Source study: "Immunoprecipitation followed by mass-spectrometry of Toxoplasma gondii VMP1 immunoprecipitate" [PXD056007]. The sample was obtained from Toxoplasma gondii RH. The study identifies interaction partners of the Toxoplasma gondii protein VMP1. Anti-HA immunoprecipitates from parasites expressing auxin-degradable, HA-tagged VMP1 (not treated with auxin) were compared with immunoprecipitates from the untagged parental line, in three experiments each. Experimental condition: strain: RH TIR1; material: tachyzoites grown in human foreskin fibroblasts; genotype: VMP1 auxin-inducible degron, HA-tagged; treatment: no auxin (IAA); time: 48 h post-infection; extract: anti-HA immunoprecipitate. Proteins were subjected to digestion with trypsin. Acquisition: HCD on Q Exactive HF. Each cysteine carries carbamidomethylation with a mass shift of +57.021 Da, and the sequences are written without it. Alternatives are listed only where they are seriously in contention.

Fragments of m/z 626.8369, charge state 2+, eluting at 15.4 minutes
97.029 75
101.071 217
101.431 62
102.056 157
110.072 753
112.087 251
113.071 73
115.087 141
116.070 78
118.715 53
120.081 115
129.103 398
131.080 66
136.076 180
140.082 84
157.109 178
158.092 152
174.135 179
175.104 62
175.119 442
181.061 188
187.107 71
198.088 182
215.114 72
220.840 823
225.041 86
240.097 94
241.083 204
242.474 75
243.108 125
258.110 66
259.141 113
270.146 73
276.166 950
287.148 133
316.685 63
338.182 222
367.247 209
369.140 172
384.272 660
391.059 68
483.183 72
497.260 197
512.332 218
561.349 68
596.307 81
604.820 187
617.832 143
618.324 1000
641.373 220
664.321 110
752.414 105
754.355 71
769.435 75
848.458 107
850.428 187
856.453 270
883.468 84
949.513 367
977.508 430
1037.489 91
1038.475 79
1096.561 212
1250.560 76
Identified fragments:
175.119 y1 +R
276.166 y2 +T
664.321 y6
850.428 y8 +SV
1096.561 y10 +FV
848.458 b8
977.508 b9 +E
157.109 y1-18
158.092 y1-17
259.141 y2-17
287.148 b2-17
949.513 a9
617.832 parent-18(2+)
618.324 parent-17(2+)
102.056 Imm-E
112.087 Imm-R-17
120.081 Imm-F
Peptide: RFVSVTTGETR - 99%
PTMs: none | Chemical formula: C53H89N17O18 | Monoisotopic mass: 1251.6571 Da | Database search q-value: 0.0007 | From protein: Serine/threonine-protein kinase ROP18 (ROP18, Q2PAY2) | Position in protein: 240-250 | Taxon: Toxoplasma gondii | Precursor neutral mass: 1251.659 Da | Residues whose order the peaks leave open: F2-V3, S4-V5, T6-G8